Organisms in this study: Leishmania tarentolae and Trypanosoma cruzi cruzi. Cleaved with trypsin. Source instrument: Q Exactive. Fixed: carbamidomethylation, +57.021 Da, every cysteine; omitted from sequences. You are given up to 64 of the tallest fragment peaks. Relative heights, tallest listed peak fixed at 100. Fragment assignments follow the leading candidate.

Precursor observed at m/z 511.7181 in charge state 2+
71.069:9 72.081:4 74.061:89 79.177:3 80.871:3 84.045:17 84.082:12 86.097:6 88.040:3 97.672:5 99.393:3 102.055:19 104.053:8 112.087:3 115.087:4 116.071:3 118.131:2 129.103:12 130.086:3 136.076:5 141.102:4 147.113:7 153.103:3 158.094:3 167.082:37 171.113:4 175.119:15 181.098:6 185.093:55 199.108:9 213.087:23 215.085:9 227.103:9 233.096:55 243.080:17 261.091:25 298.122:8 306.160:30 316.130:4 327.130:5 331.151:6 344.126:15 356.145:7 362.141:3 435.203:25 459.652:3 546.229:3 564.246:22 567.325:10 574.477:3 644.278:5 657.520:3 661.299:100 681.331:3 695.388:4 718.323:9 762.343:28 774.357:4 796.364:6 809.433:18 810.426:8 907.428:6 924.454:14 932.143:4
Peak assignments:
- 661.299: y5
- 74.061: imm(T)
- 233.096: a2
- 306.160: y2
- 762.343: y6
- 261.091: b2
- 435.203: y3
- 564.246: y4
- 102.055: a1
- 84.045: imm(E-H2O)
- 243.080: b2-H2O
- 175.119: y1
- 344.126: b3-H2O
- 227.103: internal PE
- 199.108: internal TP
- 104.053: imm(M)
- 356.145: internal PEE
- 181.098: internal TP-H2O
- 331.151: y5 2+
- 644.278: y5-NH3
- 171.113: internal TP-CO
- 112.087: imm(R-NH3)
- 362.141: b3
- 158.094: y1-NH3
First choice: EMTPEEMR - 0.99
PTMs: none; Theoretical neutral mass: 1021.4209 Da; Mass error: +0.8 ppm; Species: Leishmania tarentolae; Precursor neutral mass: 1021.422 Da; Stretches of unproven order: E1-M2